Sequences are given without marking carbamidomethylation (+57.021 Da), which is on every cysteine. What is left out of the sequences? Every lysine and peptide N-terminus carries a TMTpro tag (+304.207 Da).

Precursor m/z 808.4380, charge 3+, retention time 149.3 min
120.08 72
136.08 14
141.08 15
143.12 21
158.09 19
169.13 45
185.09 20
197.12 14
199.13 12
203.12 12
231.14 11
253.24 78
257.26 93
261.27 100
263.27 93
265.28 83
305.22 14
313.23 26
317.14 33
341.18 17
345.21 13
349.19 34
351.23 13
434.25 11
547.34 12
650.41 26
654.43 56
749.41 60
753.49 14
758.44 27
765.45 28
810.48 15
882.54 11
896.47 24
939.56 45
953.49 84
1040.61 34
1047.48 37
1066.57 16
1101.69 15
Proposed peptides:
#1 ELSDFGLESTTGEVPVVAIR: 0.99
Formula: C101[13C]7H176N24[15N]2O36; Error: +0.2 ppm; Intensity explained: 33%; Bond coverage: 11 of 19; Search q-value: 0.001; Specificity: one end was not made by the enzyme; Stretches of unproven order: S3-D4, E8-T10, P15-R20
Annotation: 654.43 y6, 753.49 y7 +V, 882.54 y8 +E, 939.56 y9 +G, 1040.61 y10 +T, 434.25 b1 +E, 547.34 b2 +L, 749.41 b4 +SD, 896.47 b5 +F, 953.49 b6 +G, 1066.57 b7 +L, 158.09 y1-NH3, 120.08 immonium F

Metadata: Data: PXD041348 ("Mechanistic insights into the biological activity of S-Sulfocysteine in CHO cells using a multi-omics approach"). The origin of the sample is Cricetulus griseus. Experimental condition: run type: fraction series; strain: CHO-K1 GS; material: cells; extract: tryptic peptides, high pH reversed-phase fraction; fraction: fraction 2. Proteins were proteolysed with trypsin. The experiment used timsTOF Pro as its mass spectrometer.